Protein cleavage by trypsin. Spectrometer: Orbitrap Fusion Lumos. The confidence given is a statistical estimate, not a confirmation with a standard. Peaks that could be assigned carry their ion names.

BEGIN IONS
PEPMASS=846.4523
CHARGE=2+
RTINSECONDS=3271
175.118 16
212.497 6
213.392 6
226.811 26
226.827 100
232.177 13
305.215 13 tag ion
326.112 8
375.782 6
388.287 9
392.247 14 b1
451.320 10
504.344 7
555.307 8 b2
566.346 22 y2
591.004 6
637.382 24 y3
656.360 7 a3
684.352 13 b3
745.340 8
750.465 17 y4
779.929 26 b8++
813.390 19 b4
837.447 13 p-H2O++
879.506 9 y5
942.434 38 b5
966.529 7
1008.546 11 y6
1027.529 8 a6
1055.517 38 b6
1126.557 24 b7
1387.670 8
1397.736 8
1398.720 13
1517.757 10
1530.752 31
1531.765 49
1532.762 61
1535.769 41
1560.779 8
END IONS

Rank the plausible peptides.
1. [+304.2071]-SYEEELAK[+304.2071]D 99%

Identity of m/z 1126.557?
m/z 1126.557, ion b7, the first 7 residues (SYEEELA), charge 1+.

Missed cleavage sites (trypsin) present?
The peptide has 1, after K8.